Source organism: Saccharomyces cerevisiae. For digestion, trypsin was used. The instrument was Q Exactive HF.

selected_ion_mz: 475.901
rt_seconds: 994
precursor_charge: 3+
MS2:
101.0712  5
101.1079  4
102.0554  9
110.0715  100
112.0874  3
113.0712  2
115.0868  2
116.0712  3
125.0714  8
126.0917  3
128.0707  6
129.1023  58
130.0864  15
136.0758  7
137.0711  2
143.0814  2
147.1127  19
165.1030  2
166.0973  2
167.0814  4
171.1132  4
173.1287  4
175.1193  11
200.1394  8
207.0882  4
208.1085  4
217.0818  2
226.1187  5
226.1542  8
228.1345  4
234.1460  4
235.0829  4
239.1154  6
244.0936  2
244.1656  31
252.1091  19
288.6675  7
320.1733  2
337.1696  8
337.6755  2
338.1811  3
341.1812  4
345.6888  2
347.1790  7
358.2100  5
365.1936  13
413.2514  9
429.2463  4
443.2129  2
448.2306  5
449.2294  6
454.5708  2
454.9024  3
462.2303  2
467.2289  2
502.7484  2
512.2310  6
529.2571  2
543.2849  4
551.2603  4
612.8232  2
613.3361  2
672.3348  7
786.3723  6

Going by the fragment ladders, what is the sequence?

The precursor at m/z 475.901 with charge 3+ has a neutral mass of 1424.681 Da.

y ions in order from the C-terminus, measured from water plus a proton (19.018):
y1 147.1127: +128.0949 = K
y2 244.1656: +97.0529 = P
y3 358.2100: +114.0444 = N
y4 429.2463: +71.0363 = A
y5 543.2849: +114.0386 = N
y6 672.3348: +129.0499 = E
y7 786.3723: +114.0375 = N
Between the last y ion and the whole peptide (MH+): 639.32 = a gap (residues unknown)

We read the b series from the N-terminus, starting from a proton (1.007):
b2 252.1091: +251.1018 = a gap consistent with H + N
b3 365.1936: +113.0845 = L/I
b4 512.2310: +147.0374 = M(+15.99)

From b 512.2310, y 786.3723 and the neutral mass: 128.09 = K

Combined: (251.1018 Da)LM[Oxidation]KNENANPK. These steps give only the mass of each gap. Each L may be isoleucine.

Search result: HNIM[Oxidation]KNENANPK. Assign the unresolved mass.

The gap of 251.1018 is HN, calculated 251.102.
Its calculated mass is 1424.683 Da, and the precursor gives 1424.681.

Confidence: 99%
Peak annotations: 101.1079 (imm(K)) | 102.0554 (imm(E)) | 110.0715 (imm(H)) | 129.1023 (y1-H2O) | 130.0864 (y1-NH3) | 147.1127 (y1) | 200.1394 (internal-NI-CO) | 226.1542 (y2-H2O) | 228.1345 (internal-NI) | 235.0829 (b2-NH3) | 244.0936 (internal-NE) | 244.1656 (y2) | 252.1091 (b2) | 341.1812 (y3-NH3) | 347.1790 (b3-H2O) | 358.2100 (y3) | 365.1936 (b3) | 429.2463 (y4) | 448.2306 (b4-CH4SO) | 449.2294 (y8-NH3++) | 454.5708 (precursor-CH4SO+++) | 512.2310 (b4) | 543.2849 (y5) | 672.3348 (y6) | 786.3723 (y7)